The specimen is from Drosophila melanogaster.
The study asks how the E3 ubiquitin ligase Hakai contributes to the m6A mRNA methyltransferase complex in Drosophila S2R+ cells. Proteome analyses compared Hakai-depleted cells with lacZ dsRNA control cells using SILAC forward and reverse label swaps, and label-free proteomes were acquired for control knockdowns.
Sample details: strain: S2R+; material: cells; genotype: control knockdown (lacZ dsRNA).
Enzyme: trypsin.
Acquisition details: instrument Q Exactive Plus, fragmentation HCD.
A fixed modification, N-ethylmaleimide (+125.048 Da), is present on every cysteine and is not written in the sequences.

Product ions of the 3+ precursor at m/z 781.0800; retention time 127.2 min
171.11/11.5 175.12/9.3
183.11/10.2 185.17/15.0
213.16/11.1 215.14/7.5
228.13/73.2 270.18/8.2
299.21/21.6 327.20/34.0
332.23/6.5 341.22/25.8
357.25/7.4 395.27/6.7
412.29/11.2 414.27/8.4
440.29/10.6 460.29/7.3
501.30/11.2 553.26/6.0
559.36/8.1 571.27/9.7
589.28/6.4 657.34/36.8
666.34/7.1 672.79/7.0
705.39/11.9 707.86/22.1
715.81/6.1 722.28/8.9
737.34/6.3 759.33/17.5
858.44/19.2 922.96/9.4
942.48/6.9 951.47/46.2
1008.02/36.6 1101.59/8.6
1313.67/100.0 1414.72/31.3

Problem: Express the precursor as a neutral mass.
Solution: Neutral mass: 2340.218 Da; formula: (m/z − 1.00728) × 3.

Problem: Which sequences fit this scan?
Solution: GVAVLGESTLTPDANEEVVQGKK (confident, 99%)

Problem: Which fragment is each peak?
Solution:
332.23 y3
460.29 y4
559.36 y5
1101.59 y10
1313.67 y12
657.34 y12^2
1414.72 y13
707.86 y13^2
858.44 y16^2
922.96 y17^2
951.47 y18^2
1008.02 y19^2
228.13 b3
327.20 b4
440.29 b5
942.48 y18-H2O^2
299.21 a4
412.29 a5
171.11 int(VA)
185.17 int(VL-CO)
213.16 int(VL)
215.14 int(TL)
270.18 int(VAV)
341.22 int(AVLG)

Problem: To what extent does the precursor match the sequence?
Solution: The error is +0.4 ppm, given a calculated m/z of 781.0797.

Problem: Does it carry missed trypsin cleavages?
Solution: 1: after K22.

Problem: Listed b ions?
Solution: b3, b4 and b5.

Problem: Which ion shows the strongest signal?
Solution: At m/z 1313.67: y12, corresponding to the last 12 residues (PDANEEVVQGKK), charge 1+.